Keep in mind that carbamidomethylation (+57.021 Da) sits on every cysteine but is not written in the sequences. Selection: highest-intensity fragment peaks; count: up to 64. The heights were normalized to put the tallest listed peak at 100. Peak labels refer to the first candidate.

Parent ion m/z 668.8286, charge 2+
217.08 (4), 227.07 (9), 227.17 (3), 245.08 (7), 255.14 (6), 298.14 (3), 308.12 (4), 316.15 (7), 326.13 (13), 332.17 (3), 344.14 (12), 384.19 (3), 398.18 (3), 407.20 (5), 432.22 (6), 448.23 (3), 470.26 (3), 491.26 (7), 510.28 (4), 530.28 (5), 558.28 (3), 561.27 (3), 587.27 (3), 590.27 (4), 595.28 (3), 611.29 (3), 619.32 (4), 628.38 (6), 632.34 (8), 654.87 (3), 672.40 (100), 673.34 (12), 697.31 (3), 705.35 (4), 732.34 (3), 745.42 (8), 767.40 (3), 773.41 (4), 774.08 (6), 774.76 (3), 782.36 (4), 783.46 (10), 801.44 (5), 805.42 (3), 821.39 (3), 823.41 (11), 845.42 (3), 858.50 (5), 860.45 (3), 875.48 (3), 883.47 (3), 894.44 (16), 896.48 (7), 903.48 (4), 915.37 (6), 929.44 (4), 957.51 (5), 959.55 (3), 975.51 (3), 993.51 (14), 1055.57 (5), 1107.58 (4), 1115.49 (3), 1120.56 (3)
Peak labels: a2+ at 217.08, b2-H2O+ at 227.07, b2+ at 245.08, a3+ at 316.15, b3-H2O+ at 326.13, b3+ at 344.14, y4+ at 491.26, y5+ at 619.32, y7+ at 823.41, y8+ at 894.44, y9-H2O+ at 975.51, y9+ at 993.51
Possible peptides:
1. [Acetyl]-DSVVAGFQWASK 85%
2. something else 15%
Mods: acetylation on the N-terminus
Molecular formula: C61H89N15O19
Error: -2.4 ppm
Explained intensity: 25%
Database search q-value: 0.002
Measured neutral mass: 1335.643 Da

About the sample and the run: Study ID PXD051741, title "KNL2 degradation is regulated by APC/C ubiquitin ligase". organism=Arabidopsis thaliana. Conditions of this sample: extract: IgG bead affinity purification, in-gel tryptic digest. Proteolysis was carried out with trypsin. The experiment used maXis as its mass spectrometer.